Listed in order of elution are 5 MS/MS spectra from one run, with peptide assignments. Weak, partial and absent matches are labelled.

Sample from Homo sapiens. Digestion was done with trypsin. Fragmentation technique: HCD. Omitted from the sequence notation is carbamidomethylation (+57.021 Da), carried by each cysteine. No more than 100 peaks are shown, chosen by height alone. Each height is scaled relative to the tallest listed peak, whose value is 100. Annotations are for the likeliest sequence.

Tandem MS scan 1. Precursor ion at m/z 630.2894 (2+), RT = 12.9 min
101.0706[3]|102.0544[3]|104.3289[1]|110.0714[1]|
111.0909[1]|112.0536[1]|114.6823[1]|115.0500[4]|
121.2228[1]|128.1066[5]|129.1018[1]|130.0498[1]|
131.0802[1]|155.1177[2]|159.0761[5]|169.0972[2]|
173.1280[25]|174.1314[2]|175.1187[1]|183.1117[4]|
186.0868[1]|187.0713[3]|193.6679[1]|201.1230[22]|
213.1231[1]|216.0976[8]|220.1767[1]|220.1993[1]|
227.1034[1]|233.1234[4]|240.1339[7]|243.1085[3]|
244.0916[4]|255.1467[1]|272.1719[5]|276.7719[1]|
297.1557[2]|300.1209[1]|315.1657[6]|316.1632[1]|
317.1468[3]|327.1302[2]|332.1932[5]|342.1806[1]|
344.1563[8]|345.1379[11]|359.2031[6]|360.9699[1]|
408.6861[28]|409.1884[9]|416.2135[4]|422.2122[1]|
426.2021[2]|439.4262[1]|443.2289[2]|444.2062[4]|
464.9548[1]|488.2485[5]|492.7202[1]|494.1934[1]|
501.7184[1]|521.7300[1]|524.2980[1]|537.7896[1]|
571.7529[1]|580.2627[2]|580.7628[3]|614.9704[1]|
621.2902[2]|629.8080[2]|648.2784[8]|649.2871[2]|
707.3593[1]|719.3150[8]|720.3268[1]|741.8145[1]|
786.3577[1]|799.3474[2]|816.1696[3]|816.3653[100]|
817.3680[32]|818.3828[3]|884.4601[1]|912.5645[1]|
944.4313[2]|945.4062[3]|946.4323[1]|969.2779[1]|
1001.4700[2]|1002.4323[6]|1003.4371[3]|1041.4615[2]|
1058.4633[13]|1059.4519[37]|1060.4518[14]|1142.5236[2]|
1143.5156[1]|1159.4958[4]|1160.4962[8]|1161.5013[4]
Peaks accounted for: 102.0544: imm E; 115.0500: int(GG); 131.0802: int(TG-CO); 159.0761: int(TG); 169.0972: int(PA); 173.1280: a2; 174.1314: a2 M+1; 175.1187: y1; 183.1117: b2-H2O; 187.0713: int(GQ(deam)); 201.1230: b2; 216.0976: int(TGG); 227.1034: int(Q(deam)P); 240.1339: b3-H2O; 244.0916: int(GGQ(deam)); 255.1467: y2-NH3; 272.1719: y2; 297.1557: b4-H2O; 315.1657: b4; 342.1806: y3-NH3; 345.1379: int(TGGQ(deam)); 359.2031: y3; 408.6861: y7++; 409.1884: y7++ M+1; 416.2135: a5; 426.2021: b5-H2O; 444.2062: b5; 488.2485: y4; 492.7202: y9-H2O++; 501.7184: y9++; 571.7529: y11-H2O++; 621.2902: precursor-H2O++; 648.2784: y5; 649.2871: y5 M+1; 719.3150: y6; 799.3474: y7-NH3; 816.3653: y7; 817.3680: y7 M+1; 945.4062: y8; 1002.4323: y9; 1003.4371: y9 M+1; 1059.4519: y10; 1060.4518: y10 M+1; 1160.4962: y11; 1161.5013: y11 M+1
Match: VTGGQ(deam)PACESPR - 99%
Modified residues: deamidation on Q5
Order not fixed by the main ion series: none

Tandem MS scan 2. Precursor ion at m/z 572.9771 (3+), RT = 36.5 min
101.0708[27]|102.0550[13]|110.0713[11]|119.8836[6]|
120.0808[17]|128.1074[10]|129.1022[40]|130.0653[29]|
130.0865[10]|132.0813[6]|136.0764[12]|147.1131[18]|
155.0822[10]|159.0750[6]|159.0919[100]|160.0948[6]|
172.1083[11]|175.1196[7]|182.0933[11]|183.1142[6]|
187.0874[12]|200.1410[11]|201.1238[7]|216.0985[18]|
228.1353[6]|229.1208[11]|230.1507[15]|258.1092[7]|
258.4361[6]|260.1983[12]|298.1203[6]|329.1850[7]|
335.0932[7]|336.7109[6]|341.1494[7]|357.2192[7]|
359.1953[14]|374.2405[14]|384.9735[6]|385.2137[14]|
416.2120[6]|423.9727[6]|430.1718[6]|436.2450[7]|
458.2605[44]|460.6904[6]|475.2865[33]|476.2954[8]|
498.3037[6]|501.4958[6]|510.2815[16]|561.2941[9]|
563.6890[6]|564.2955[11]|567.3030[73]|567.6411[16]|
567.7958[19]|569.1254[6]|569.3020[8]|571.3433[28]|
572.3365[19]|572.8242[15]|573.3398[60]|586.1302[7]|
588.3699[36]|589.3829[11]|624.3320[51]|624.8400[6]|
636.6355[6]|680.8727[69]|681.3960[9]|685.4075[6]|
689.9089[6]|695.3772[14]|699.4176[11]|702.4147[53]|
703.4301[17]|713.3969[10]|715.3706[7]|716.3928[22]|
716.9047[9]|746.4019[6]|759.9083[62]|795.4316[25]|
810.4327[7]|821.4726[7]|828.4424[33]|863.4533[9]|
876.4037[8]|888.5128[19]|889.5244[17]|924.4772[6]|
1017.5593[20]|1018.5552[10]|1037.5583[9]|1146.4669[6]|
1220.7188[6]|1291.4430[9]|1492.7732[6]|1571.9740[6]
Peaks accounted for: 101.0708: imm Q; 102.0550: imm E; 129.1022: y1-H2O; 130.0865: y1-NH3; 147.1131: y1; 159.0919: imm W; 160.0948: imm W M+1; 230.1507: b2; 260.1983: y2; 329.1850: int(NLT); 357.2192: y3-NH3; 359.1953: b3; 374.2405: y3; 430.1718: int(EWN); 436.2450: y7-NH3++; 458.2605: b4; 475.2865: y4; 564.2955: y9-H2O++; 571.3433: b5; 588.3699: y5; 681.3960: b6-H2O; 702.4147: y6; 810.4327: b7-H2O; 828.4424: b7
Match: TKEVIQEWNLTNIK as its M+1 isotope - 75% / TKEVIQEWN(deam)LTNIK - 10%

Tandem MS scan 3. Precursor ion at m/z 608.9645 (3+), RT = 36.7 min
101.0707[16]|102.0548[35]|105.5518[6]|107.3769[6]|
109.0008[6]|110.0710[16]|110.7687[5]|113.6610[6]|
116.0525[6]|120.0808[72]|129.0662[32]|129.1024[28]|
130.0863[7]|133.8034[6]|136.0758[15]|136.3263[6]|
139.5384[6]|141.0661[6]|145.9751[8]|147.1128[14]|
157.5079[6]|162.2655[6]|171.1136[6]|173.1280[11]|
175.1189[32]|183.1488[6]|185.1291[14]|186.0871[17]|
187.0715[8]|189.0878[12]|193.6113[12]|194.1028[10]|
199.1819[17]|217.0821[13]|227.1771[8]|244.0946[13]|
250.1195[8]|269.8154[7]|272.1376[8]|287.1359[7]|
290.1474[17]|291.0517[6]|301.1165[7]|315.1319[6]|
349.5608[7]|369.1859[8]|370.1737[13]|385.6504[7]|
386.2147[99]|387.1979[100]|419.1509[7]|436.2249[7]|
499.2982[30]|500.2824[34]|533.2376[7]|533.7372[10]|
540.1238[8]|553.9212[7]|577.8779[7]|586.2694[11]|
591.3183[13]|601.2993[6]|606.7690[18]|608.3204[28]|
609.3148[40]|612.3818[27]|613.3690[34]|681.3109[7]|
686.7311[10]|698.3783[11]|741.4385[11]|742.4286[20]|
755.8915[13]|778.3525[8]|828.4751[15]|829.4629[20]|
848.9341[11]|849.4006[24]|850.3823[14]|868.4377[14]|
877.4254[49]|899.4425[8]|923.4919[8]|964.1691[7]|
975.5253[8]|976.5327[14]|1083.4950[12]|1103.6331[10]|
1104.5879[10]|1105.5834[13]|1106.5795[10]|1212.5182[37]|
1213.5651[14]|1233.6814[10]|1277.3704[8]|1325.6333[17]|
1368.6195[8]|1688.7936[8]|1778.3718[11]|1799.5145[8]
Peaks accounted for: 101.0707: a2; 102.0548: imm E; 120.0808: imm F; 129.0662: b2; 136.0758: imm Y; 175.1189: y1; 186.0871: b3; 193.6113: y3++; 244.0946: int(GGE); 272.1376: y2-NH3; 287.1359: a4; 315.1319: b4; 369.1859: y3-NH3; 386.2147: y3; 499.2982: y4; 533.7372: b10-H2O++; 612.3818: y5; 698.3783: y11++; 741.4385: y6; 755.8915: y12++; 828.4751: y7; 877.4254: y15++; 975.5253: y8; 1104.5879: y9; 1105.5834: y9 M+1; 1106.5795: y9 M+2
Match: AGGEN(deam)YKEFSELLPNR - 95%
Modified residues: deamidation on N5
Order not fixed by the main ion series: Y6-K7, P14-N15

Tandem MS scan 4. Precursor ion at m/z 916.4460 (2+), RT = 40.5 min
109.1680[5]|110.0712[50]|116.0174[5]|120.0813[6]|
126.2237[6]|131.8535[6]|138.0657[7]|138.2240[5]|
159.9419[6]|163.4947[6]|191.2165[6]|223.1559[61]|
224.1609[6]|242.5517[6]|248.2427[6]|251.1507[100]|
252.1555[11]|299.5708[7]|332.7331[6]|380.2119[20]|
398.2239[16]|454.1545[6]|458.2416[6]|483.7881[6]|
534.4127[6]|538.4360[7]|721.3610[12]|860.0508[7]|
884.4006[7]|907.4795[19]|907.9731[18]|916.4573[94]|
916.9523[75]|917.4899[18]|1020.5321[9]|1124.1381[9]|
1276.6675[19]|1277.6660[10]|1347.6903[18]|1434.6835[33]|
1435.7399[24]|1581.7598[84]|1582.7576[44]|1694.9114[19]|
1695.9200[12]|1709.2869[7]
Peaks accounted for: 110.0712: imm H; 120.0813: imm F; 223.1559: a2; 224.1609: a2 M+1; 251.1507: b2; 252.1555: b2 M+1; 380.2119: b3-H2O; 398.2239: b3; 1434.6835: y12; 1581.7598: y13; 1582.7576: y13 M+1
Match: HLFSAQ(deam)QANLWCLSR - 20% / HLFSAQQ(deam)ANLWCLSR - 20% / HLFSAQQAN(deam)LWCLSR - 20%
The peaks do not settle the modification site.

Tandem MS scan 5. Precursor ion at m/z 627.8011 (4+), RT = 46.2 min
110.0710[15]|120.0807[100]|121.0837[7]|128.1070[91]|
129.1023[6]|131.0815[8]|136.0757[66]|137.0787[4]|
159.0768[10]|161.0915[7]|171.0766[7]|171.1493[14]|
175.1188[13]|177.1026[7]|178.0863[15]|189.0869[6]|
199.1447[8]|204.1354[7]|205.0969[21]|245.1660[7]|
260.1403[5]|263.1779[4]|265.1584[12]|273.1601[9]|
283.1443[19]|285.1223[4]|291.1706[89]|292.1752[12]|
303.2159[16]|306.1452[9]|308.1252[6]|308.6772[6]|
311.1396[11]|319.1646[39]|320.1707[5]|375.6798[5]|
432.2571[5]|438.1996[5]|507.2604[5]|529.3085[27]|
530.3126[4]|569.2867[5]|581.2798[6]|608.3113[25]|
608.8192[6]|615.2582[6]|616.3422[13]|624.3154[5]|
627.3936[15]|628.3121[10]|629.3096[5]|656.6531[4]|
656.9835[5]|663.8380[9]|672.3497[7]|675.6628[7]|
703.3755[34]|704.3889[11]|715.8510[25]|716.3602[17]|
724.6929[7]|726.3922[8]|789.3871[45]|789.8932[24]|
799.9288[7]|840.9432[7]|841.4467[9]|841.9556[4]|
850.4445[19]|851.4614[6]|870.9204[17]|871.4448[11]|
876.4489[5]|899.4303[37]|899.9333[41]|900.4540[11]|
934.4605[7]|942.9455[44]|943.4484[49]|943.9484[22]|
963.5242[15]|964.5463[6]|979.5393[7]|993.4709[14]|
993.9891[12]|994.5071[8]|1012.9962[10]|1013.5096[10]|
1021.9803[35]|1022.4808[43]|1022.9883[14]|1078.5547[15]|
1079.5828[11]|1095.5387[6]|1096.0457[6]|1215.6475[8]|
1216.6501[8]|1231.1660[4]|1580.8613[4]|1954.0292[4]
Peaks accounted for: 110.0710: imm H; 120.0807: imm F; 121.0837: imm F M+1; 128.1070: a1; 131.0815: int(GT-CO); 136.0757: imm Y; 137.0787: imm Y M+1; 159.0768: int(GT); 161.0915: int(TS-CO); 171.0766: int(TS-H2O); 175.1188: y1; 177.1026: int(FG-CO); 189.0869: int(TS); 205.0969: int(FG); 265.1584: y4++; 283.1443: int(YF-CO); 291.1706: a2; 292.1752: a2 M+1; 303.2159: y2; 306.1452: int(FGT); 308.1252: int(SGY); 308.6772: y5++; 311.1396: int(YF); 319.1646: b2; 320.1707: b2 M+1; 432.2571: y3; 529.3085: y4; 530.3126: y4 M+1; 608.3113: y10++; 616.3422: y5; 703.3755: y6; 715.8510: y12++; 789.3871: y13++; 789.8932: y13++ M+1; 850.4445: y7; 870.9204: y14++; 899.4303: y15++; 899.9333: y15++ M+1; 942.9455: y16++; 943.4484: y16++ M+1; 943.9484: y16++ M+2; 963.5242: y8; 993.4709: y17++; 1021.9803: y18++; 1022.4808: y18++ M+1; 1022.9883: y18++ M+2; 1078.5547: y9
Match: (ac)-LYFGTSGYFSQHDLFSSPEKR - 99%
Modified residues: acetylation on the N-terminus
Order not fixed by the main ion series: L1-Y2, S10-Q11